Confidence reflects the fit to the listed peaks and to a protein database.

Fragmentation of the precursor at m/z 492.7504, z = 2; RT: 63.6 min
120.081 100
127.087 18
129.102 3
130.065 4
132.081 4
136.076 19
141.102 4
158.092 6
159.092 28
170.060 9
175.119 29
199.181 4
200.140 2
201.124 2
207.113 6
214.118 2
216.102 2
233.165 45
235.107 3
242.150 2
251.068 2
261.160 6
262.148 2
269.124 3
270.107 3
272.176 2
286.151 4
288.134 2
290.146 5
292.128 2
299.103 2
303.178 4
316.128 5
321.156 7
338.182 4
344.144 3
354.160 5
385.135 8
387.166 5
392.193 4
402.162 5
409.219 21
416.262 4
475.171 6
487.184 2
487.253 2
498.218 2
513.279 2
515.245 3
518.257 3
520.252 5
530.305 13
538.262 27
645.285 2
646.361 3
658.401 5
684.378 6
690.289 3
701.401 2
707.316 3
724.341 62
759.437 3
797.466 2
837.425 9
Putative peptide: FLWEAYR, 99%
Formula: C49H65N11O11
Calculated monoisotopic mass: 983.4865 Da
Precursor error: -0.3 ppm
Source protein: PCI domain-containing protein (PTSG_10905, F2URC3)
Species: Salpingoeca rosetta
Order taken from the database: none
Ions assigned: 120.08: imm. F; 136.08: imm. Y; 158.09: y1-NH3; 159.09: imm. W; 175.12: y1; 207.11: int(AY-CO); 233.17: a2; 235.11: int(AY); 261.16: b2; 288.13: int(WE-CO); 316.13: int(WE); 321.16: y2-NH3; 338.18: y2; 354.16: y5-NH3^2+; 387.17: int(WEA); 392.19: y3-NH3; 409.22: y3; 520.25: y4-H2O; 538.26: y4; 707.32: y5-NH3; 724.34: y5; 837.43: y6

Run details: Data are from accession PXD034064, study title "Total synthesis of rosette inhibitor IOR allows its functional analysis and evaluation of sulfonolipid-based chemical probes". The protein sample was treated with trypsin for digestion.